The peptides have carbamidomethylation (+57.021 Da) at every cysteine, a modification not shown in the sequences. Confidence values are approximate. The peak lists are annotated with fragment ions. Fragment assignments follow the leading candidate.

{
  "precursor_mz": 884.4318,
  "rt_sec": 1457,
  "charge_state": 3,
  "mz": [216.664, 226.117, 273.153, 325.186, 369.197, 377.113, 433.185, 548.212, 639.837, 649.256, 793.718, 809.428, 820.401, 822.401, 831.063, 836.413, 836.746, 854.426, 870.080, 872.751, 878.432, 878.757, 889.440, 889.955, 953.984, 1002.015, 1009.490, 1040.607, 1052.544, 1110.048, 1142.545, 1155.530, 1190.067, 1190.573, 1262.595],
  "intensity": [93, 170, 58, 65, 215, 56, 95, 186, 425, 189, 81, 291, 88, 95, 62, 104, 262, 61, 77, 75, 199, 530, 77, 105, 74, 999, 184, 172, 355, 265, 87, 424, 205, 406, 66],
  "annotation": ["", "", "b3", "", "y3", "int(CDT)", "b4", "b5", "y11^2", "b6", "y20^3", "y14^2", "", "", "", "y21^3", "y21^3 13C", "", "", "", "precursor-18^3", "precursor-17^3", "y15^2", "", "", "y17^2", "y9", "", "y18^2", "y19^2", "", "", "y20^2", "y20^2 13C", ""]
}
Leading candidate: GSKCDTPKCPIEIRPYPPGEHGR
Confidence: 90%
Alternative assignments: none in contention
Theoretical neutral mass: 2650.2744 Da
Intensity explained: 75%
Bond coverage: 10 of 22
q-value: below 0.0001
From protein: Small ribosomal subunit protein uS4 (rpsD, Q0RRP4)
Organism: Frankia alni
Measured neutral mass: 2650.274 Da

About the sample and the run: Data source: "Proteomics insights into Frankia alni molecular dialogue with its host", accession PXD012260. The material is from Frankia alni ACN14a. Conditions of this sample: strain: ACN14a. Digestion protease: trypsin. MS used: Q Exactive.